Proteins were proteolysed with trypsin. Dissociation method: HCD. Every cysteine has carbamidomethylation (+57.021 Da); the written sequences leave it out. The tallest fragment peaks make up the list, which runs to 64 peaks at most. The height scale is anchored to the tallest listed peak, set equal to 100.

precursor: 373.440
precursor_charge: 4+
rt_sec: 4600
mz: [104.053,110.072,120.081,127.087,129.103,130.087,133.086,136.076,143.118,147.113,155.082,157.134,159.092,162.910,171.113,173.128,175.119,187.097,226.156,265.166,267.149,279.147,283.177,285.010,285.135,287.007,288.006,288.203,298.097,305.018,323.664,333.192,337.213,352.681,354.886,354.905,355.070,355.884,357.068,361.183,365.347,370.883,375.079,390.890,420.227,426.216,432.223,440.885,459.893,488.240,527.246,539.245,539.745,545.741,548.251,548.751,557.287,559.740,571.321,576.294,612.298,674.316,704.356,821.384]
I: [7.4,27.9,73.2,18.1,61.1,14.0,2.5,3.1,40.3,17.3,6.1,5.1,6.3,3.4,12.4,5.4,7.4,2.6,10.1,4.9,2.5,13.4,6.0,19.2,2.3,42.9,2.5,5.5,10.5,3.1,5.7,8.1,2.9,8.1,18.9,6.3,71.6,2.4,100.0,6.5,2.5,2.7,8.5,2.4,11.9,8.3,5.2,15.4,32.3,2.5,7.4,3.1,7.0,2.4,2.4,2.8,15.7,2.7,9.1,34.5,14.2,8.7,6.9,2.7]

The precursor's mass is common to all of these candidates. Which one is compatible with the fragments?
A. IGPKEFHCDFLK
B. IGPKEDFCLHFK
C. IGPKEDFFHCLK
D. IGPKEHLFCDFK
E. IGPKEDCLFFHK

C. Matched b and y ions: 6 for A, 9 for B, 12 for C, 6 for D and 7 for E.

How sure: 90%
Marked peaks: 110.072 -> imm(H), 120.081 -> imm(F), 129.103 -> y1-H2O, 130.087 -> y1-NH3, 143.118 -> a2, 147.113 -> y1, 171.113 -> b2, 279.147 -> y4++, 283.177 -> internal GPK, 352.681 -> y5++, 420.227 -> y3, 426.216 -> y6++, 440.885 -> y10+++, 459.893 -> y11+++, 539.245 -> y8-H2O++, 548.251 -> y8++, 548.751 -> y8++ isotope, 557.287 -> y4, 612.298 -> y9++, 704.356 -> y5